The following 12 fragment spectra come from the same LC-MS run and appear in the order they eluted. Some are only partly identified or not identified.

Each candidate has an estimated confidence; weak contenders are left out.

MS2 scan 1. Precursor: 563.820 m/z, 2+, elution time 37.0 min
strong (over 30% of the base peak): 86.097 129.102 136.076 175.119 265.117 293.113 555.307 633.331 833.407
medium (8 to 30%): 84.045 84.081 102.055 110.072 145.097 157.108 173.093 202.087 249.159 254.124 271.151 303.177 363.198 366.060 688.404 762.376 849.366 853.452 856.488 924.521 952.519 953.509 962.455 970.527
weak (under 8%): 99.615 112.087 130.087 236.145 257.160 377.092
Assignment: RNPPSSTLVR
Confidence: probable, 90%
Intensity explained: 34% | Bonds covered: 4 of 9 | From protein: MATH domain-containing protein (At1g65150, A0A178WJD9)
Fragment annotation: 175.119 (y1+); 856.488 (y8+); 970.527 (y9+); 271.151 (b2+); 853.452 (b8+); 952.519 (b9+); 157.108 (y1-H2O+); 257.160 (y2-NH3+); 953.509 (y9-NH3+); 254.124 (b2-NH3+); 924.521 (a9+); 555.307 (precursor-NH3++); 86.097 (imm. L/I); 112.087 (imm. R-NH3)

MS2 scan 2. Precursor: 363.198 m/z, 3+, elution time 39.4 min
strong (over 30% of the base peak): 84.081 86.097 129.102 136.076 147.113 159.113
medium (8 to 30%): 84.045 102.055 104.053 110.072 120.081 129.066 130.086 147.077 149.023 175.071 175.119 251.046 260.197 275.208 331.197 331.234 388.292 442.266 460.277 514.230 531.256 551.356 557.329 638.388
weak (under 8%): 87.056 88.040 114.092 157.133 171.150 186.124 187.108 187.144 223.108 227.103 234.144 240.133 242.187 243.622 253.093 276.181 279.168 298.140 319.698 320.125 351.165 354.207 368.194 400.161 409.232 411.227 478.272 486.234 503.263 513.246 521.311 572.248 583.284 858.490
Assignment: unknown

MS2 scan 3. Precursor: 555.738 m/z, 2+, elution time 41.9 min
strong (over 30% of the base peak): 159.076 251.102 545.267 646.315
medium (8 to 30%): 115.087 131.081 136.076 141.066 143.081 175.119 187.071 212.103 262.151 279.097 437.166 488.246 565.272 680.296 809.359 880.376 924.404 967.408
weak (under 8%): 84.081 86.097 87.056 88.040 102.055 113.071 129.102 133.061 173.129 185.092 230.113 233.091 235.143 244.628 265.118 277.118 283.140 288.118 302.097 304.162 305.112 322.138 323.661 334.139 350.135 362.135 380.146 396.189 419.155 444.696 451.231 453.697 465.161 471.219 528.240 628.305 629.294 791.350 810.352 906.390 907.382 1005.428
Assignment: no confident match

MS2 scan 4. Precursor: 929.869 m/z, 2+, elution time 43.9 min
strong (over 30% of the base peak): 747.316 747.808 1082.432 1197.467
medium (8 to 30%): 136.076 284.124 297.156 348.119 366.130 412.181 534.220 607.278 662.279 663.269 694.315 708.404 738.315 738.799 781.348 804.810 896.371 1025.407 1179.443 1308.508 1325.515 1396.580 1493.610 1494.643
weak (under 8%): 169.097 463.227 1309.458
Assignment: none found

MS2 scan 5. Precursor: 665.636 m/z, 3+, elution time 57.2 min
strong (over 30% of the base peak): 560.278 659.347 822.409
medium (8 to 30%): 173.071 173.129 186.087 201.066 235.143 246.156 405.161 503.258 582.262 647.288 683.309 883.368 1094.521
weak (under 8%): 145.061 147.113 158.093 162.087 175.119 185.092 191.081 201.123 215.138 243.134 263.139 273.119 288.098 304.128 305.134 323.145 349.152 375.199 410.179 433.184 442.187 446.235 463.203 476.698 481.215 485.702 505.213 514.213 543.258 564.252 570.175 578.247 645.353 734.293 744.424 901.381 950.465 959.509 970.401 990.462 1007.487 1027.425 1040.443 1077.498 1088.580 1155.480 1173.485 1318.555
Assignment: unknown

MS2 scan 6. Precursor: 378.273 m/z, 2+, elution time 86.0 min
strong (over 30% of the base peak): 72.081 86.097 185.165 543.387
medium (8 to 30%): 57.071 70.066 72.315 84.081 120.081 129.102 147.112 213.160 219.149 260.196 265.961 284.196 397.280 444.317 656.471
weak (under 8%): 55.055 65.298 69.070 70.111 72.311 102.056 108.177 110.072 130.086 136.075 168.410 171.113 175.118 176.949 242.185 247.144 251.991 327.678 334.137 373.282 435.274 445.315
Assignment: VLVALLK
Confidence: uncertain, 45%
Lower-ranked matches: VIVALIK - uncertain, 45%
I/L variants: identical fragment masses.
Fragment annotation (first sequence): 147.112 (y1+); 260.196 (y2+); 373.282 (y3+); 444.317 (y4+); 543.387 (y5+); 656.471 (y6+); 213.160 (b2+); 129.102 (y1-H2O+); 130.086 (y1-NH3+); 242.185 (y2-H2O+); 185.165 (a2+); 171.113 (int. VA); 284.196 (int. LVA); 397.280 (int. LVAL); 72.081 (imm. V); 84.081 (imm. K-NH3); 86.097 (imm. L/I)

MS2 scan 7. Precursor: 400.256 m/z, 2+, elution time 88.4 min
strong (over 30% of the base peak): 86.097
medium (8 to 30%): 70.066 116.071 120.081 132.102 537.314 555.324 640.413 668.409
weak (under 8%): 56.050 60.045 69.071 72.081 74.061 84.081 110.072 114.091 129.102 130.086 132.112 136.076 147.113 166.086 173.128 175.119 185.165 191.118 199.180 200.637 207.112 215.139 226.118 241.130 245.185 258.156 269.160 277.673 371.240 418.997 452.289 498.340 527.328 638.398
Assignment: not identified

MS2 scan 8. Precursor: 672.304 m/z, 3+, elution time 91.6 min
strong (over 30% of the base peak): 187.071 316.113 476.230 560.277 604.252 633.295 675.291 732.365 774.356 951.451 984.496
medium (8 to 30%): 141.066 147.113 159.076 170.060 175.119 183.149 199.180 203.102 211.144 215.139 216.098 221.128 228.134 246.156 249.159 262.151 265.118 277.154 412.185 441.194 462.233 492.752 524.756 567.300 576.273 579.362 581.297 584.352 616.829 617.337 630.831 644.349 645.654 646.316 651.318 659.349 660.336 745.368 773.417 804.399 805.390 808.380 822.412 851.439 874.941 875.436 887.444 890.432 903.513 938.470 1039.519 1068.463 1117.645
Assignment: unassigned

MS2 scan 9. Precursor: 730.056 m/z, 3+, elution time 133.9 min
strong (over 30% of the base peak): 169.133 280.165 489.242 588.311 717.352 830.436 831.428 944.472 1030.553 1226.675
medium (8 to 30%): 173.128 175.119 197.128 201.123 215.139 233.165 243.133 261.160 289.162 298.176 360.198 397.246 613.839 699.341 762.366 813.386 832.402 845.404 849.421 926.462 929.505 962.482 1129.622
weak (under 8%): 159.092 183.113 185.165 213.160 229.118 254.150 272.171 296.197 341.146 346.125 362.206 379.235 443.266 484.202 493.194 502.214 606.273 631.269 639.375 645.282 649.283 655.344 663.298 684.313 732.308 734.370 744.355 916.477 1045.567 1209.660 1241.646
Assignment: no peptide assigned

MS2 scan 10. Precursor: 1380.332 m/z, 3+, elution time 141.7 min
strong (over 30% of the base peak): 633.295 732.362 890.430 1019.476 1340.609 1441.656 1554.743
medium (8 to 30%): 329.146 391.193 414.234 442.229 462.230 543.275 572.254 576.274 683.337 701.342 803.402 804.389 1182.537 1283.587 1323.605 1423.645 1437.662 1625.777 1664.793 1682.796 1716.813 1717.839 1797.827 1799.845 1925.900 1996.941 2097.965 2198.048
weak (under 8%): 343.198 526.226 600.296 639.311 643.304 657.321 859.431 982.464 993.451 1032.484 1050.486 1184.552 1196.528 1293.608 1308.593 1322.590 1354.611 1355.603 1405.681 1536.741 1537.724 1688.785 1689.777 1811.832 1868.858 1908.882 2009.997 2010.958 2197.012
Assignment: unknown

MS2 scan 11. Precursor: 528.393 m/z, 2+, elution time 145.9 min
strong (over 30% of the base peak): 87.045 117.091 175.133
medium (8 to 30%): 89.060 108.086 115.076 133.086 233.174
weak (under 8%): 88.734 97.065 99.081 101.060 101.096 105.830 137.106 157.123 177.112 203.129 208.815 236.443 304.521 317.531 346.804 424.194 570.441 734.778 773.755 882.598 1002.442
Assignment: not identified

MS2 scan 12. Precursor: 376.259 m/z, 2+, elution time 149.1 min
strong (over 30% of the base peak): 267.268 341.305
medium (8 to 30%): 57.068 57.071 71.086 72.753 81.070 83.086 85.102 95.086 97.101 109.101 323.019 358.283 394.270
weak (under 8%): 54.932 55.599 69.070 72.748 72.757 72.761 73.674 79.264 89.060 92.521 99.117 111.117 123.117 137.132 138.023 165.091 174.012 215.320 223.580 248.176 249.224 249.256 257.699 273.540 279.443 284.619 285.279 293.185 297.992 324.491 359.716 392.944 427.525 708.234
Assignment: no reliable match

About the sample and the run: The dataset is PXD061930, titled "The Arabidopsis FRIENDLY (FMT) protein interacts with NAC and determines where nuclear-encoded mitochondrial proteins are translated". The material is from Arabidopsis thaliana. Protein digestion was performed with trypsin. MS/MS acquired on Q Exactive Plus.